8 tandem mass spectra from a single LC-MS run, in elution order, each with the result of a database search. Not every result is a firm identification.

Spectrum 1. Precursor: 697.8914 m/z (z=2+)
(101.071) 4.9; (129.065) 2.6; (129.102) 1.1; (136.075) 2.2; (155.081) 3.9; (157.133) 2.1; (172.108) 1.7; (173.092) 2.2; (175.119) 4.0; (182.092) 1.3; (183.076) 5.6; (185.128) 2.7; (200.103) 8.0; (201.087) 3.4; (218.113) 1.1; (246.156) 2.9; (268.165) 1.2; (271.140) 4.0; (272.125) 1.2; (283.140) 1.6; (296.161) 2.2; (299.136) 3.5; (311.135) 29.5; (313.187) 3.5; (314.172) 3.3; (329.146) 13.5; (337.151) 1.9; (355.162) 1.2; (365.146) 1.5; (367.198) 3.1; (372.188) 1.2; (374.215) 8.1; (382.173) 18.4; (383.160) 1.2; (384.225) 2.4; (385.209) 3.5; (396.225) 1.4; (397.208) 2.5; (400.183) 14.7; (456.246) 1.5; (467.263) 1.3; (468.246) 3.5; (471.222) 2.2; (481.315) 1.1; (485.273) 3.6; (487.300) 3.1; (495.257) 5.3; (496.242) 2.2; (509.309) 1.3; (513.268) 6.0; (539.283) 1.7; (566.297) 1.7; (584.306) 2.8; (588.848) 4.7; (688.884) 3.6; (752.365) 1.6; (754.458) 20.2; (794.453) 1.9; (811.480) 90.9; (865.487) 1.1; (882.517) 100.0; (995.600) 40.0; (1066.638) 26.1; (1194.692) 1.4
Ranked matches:
  Q[Deamidated]AQALAGGPLIQAR | 85%
  QAQ[Deamidated]ALAGGPLIQAR | 15%
The fragments leave the site open.
Annotated peaks for the leading candidate:
immonium Q 101.071
int AG 129.065
int GP 155.081
int AL-CO 157.133
int AQ-CO 172.108
a2 173.092
y1 175.119
b2-H2O 183.076
int AL 185.128
int AQ 200.103
b2 201.087
y2 246.156
int GPL 268.165
int AQA 271.140
int AGGP 283.140
b3-H2O 311.135
int QAL 313.187
b3 329.146
a4 372.188
y3 374.215
b4-H2O 382.173
b4-NH3 383.160
int AQAL 384.225
b4 400.183
a5 485.273
y4 487.300
b5-H2O 495.257
b5-NH3 496.242
b5 513.268
b6-H2O 566.297
b6 584.306
precursor-H2O++ 688.884
y7 754.458
y8-NH3 794.453
y8 811.480
y9-NH3 865.487
y9 882.517
y10 995.600
y11 1066.638
y12 1194.692

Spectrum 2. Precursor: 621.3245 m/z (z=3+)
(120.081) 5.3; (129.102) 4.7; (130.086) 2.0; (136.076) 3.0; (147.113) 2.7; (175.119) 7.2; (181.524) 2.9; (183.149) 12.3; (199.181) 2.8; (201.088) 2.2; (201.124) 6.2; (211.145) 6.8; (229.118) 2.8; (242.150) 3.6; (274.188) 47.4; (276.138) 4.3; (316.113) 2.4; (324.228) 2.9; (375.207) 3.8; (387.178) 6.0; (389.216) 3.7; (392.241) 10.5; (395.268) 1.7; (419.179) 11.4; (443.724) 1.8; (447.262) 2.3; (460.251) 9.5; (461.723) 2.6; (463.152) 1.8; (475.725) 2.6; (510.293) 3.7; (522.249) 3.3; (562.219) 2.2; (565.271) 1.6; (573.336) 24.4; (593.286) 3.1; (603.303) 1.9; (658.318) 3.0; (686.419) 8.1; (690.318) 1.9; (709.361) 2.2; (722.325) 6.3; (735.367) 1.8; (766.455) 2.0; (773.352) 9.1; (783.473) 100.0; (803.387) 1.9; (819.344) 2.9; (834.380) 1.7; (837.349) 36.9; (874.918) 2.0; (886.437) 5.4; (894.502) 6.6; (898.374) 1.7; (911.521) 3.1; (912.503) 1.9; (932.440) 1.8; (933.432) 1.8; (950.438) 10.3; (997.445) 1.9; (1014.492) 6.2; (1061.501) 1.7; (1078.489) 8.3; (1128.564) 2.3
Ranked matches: unknown

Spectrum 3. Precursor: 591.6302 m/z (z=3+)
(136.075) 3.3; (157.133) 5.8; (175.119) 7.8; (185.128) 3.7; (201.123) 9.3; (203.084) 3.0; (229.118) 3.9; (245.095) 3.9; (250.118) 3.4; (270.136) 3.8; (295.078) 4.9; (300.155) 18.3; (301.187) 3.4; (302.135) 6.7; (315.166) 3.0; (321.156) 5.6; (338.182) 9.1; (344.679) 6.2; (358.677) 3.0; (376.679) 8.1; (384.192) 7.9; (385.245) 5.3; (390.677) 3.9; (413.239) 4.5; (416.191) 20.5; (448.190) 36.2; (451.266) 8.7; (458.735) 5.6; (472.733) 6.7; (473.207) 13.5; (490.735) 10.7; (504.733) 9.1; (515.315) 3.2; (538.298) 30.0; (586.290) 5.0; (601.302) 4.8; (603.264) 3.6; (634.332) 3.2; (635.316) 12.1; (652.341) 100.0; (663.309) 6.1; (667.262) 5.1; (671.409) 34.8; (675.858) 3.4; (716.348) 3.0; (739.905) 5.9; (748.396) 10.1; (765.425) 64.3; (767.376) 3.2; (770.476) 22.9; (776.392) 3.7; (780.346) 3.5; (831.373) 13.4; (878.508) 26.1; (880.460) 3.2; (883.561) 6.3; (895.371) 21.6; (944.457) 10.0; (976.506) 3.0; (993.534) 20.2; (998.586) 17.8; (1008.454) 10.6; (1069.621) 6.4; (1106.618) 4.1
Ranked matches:
  MM[Dioxidation]KPM[Oxidation]IDILNSLYR | 55%
  M[Dioxidation]MKPM[Oxidation]IDILNSLYR | 30%
The fragments leave the site open.
Annotated peaks for the leading candidate:
immonium Y 136.075
y1 175.119
int SL 201.123
b3-H2O++ 203.084
int ID 229.118
int PM[Oxidation] 245.095
b2 295.078
int LNS 315.166
y2-NH3 321.156
y2 338.182
b6++ 390.677
b7++ 448.190
y3 451.266
int PM[Oxidation]ID 473.207
b8++ 504.733
y4 538.298
int PM[Oxidation]IDI 586.290
b5-CH4SO 603.264
y5-H2O 634.332
y5-NH3 635.316
y5 652.341
b5 667.262
y11++ 675.858
b6-CH4SO 716.348
y12++ 739.905
y6-NH3 748.396
y6 765.425
b6 780.346
b7-CH4SO 831.373
y7 878.508
b7 895.371
b8-CH4SO 944.457
y8-NH3 976.506
y8 993.534
b8 1008.454
y9 1106.618

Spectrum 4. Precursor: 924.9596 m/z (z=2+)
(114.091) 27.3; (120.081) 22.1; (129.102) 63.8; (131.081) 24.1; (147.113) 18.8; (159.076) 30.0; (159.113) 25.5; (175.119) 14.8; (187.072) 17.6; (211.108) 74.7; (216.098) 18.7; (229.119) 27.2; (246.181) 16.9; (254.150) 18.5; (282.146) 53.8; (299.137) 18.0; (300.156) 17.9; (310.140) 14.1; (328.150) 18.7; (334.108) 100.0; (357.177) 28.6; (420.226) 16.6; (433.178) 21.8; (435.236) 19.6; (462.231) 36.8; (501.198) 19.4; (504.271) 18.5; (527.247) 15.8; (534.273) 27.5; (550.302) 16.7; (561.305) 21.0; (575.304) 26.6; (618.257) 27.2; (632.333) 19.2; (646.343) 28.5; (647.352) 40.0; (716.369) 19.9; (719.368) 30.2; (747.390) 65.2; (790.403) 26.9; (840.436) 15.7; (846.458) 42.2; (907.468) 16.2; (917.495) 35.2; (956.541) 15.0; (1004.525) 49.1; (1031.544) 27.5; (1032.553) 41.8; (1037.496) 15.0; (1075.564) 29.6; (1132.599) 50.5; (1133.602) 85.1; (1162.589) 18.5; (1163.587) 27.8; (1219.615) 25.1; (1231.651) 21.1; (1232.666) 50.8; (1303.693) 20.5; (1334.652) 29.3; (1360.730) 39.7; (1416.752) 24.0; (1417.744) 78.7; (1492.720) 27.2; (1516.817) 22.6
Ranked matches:
  N[Deamidated]AM[Oxidation]VGGAVTGALASAVSNNK | 98%
Annotated peaks:
y1-H2O 129.102
y1 147.113
a2 159.076
b2 187.072
b3 334.108
b4 433.178
y4 462.231
y5 561.305
b7 618.257
y6 632.333
y7 719.368
y8 790.403
y11 1031.544
y12 1132.599
y13 1231.651
y16 1416.752

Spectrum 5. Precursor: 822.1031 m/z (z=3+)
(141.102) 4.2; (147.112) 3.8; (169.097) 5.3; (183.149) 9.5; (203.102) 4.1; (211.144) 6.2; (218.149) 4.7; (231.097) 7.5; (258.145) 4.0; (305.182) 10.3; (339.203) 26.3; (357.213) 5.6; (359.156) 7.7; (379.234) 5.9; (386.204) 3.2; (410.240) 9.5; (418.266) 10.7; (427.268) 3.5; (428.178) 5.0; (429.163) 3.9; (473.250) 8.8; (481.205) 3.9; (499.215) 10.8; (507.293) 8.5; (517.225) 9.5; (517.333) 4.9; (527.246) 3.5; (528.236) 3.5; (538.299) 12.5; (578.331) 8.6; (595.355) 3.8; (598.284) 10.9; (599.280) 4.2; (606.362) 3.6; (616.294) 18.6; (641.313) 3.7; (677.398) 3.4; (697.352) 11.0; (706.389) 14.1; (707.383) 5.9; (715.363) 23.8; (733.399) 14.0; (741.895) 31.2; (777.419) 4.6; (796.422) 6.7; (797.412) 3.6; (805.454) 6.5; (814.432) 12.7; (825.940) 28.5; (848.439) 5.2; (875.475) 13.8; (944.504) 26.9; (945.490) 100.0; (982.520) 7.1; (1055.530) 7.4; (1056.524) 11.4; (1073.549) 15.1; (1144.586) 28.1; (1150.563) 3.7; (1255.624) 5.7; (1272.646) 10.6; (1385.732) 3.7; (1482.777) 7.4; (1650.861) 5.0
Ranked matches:
  TEQSAVVVPAPLQAQPDSQ[Deamidated]VLSAK | 95%
Annotated peaks:
int PA-CO 141.102
y1 147.112
int PA 169.097
int PL-CO 183.149
a2 203.102
int PL 211.144
y2 218.149
b2 231.097
int SAV 258.145
y3 305.182
int PLQ 339.203
int SAVV 357.213
b3 359.156
int PAPL 379.234
int QSAV 386.204
int APLQ 410.240
y4 418.266
b4-H2O 428.178
b4-NH3 429.163
y9++ 473.250
b5-H2O 499.215
int PAPLQ 507.293
b5 517.225
y5 517.333
int PLQAQ 538.299
int PAPLQA 578.331
b6-H2O 598.284
b6 616.294
int PDSQ[Deamidated]VL 641.313
b7-H2O 697.352
b7 715.363
y14++ 741.895
y15++ 777.419
b8-H2O 796.422
b8-NH3 797.412
b8 814.432
y16++ 825.940
y8 848.439
y17++ 875.475
y9 945.490
b10 982.520
y10-H2O 1055.530
y10-NH3 1056.524
y10 1073.549
y11 1144.586
y12-NH3 1255.624
y12 1272.646
y13 1385.732
y14 1482.777
y16 1650.861

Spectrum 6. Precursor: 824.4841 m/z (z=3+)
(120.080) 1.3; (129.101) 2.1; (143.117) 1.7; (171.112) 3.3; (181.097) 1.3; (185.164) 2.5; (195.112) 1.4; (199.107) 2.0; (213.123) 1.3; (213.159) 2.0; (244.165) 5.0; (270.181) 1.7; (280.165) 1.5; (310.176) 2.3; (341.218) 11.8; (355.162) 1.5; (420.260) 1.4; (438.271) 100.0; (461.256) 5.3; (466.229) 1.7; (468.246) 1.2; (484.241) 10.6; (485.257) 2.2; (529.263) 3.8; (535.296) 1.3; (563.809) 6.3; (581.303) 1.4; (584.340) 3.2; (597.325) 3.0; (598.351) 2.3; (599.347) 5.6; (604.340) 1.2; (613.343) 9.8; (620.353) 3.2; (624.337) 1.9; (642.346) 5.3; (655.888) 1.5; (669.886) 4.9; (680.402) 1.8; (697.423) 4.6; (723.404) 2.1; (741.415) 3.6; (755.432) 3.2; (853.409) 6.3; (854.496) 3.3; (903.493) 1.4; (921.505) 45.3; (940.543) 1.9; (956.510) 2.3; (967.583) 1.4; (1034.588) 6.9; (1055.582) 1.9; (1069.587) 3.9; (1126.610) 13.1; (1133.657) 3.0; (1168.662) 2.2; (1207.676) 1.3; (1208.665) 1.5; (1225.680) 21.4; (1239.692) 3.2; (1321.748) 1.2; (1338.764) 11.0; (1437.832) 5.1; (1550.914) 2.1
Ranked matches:
  VAVNSLLKDEGVLVIPTVADPPPK | 90%
Annotated peaks:
y1-H2O 129.101
a2 143.117
b2 171.112
int PT-H2O 181.097
int VL-CO 185.164
int PP 195.112
int PT 199.107
int VL 213.159
y2 244.165
b3 270.181
y3 341.218
y4-H2O 420.260
y4 438.271
y9++ 461.256
int PTVAD 484.241
b10++ 535.296
b11++ 563.809
b6 584.340
b12-H2O++ 604.340
b12++ 613.343
y6 624.337
b13++ 669.886
b7-NH3 680.402
b7 697.423
y7 723.404
y9-H2O 903.493
y9 921.505
b9 940.543
y10 1034.588
b10 1069.587
b11 1126.610
y11 1133.657
b12-H2O 1207.676
b12 1225.680
b13-NH3 1321.748
b13 1338.764
b14 1437.832
b15 1550.914

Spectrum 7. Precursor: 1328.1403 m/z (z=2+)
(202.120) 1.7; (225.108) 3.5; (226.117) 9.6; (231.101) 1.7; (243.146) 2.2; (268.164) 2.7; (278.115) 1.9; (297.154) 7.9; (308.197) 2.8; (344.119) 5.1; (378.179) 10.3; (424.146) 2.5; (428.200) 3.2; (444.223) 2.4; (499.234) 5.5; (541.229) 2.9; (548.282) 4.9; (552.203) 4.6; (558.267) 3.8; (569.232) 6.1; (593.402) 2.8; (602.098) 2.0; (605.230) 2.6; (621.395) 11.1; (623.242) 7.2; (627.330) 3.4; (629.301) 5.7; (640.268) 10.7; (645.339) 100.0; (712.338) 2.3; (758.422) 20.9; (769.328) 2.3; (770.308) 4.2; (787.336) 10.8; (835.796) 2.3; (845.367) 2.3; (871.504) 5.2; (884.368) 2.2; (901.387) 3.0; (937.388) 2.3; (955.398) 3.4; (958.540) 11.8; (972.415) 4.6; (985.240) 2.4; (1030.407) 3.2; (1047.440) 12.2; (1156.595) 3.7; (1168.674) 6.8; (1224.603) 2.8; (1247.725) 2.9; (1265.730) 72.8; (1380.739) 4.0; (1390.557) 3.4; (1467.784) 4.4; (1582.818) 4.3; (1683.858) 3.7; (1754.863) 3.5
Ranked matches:
  N[Deamidated]GGNPQAFNATDSDPPLSLLPGLC[Carbamidomethyl]AK | 65%
  NGGN[Deamidated]PQAFNATDSDPPLSLLPGLC[Carbamidomethyl]AK | 25%
The fragments leave the site open.
Annotated peaks for the leading candidate:
int PQ 226.117
int LPG 268.164
int PQA 297.154
int PPL 308.197
b4 344.119
y3 378.179
b5-NH3 424.146
int PQAF 444.223
int PGLC[Carbamidomethyl]A 499.234
y5 548.282
b6-NH3 552.203
int PQAFN 558.267
b6 569.232
int PPLSLL 621.395
b7-NH3 623.242
int PQAFNA 629.301
b7 640.268
y6 645.339
y7 758.422
b8-H2O 769.328
b8-NH3 770.308
b8 787.336
y8 871.504
b9 901.387
b10-NH3 955.398
y9 958.540
b10 972.415
y22++ 1156.595
y11 1168.674
y12-H2O 1247.725
y12 1265.730
y13 1380.739
b14 1390.557
y14 1467.784
y15 1582.818
y16 1683.858

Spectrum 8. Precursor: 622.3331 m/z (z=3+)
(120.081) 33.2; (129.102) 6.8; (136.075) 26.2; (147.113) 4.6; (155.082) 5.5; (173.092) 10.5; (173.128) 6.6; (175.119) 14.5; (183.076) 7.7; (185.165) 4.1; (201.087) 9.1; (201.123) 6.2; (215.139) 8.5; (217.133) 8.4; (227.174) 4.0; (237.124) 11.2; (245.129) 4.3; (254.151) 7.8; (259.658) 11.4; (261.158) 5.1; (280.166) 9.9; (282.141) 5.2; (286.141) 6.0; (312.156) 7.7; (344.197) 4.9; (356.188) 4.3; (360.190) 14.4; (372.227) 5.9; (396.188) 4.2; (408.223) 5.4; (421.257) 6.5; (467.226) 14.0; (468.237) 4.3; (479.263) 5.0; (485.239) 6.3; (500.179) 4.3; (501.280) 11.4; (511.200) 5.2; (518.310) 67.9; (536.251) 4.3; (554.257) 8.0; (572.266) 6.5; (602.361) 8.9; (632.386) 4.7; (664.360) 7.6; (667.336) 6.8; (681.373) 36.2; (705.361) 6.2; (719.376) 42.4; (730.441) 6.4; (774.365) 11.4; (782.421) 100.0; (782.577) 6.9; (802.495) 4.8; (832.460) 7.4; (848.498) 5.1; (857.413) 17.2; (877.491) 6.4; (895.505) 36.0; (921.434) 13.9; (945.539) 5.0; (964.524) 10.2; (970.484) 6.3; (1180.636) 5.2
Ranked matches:
  EAVNASLGN[Deamidated]LLTYPFVR | 95%
Annotated peaks:
immonium F 120.081
immonium Y 136.075
a2 173.092
int SL-CO 173.128
y1 175.119
b2-H2O 183.076
b2 201.087
int SL 201.123
int LT 215.139
int PF-CO 217.133
int LL 227.174
int PF 245.129
y4++ 259.658
b3-H2O 282.141
int LGN[Deamidated] 286.141
int PFV 344.197
b4-H2O 396.188
y3 421.257
b5-H2O 467.226
b5 485.239
y4-NH3 501.280
y4 518.310
b6-H2O 554.257
b6 572.266
b7-H2O 667.336
y5 681.373
y6 782.421
b9 857.413
y7-H2O 877.491
y7 895.505
b10 970.484
y10 1180.636

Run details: The sample comes from Lathyrus oleraceus. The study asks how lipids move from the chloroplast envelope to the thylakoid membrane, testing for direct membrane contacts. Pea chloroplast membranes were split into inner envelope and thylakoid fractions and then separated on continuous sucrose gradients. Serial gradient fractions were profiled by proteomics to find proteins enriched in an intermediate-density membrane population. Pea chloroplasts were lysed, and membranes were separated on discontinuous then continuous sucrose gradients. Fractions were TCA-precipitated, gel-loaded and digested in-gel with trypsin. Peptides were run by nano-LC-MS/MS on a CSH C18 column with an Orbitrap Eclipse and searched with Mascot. Sample details: material: chloroplast membrane fraction; extract: sucrose gradient membrane fraction, in-gel tryptic digest. Proteolysis: trypsin. Instrument for these spectra: Orbitrap Eclipse.